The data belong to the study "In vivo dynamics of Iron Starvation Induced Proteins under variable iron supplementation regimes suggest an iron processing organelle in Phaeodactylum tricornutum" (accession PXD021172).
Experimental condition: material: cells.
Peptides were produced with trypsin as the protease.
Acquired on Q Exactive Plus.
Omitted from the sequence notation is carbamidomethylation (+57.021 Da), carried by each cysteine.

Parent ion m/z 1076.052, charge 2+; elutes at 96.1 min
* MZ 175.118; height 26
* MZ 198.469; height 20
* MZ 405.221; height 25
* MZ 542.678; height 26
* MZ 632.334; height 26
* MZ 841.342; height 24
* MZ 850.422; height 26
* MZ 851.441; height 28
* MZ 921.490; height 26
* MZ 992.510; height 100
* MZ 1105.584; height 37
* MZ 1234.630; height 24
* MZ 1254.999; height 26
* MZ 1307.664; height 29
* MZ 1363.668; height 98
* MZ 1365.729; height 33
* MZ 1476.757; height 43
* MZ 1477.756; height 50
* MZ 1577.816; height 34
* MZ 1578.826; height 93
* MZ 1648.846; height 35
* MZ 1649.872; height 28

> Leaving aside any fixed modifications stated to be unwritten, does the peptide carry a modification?
None to report.

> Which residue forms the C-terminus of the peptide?
The residue is arginine (R).

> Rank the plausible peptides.
SASSGLATLEEIAAFATNELR 99%

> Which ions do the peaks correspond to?
y1	175.118
y5	632.334
y7	850.422
y8	921.490
y9	992.510
y10	1105.584
y11	1234.630
y12	1363.668
y13	1476.757
y13 M+1	1477.756
y14	1577.816
y15	1648.846

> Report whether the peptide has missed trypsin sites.
The peptide contains none.

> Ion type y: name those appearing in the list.
y1, y5, y7, y8, y9, y10, y11, y12, y13, y14 and y15.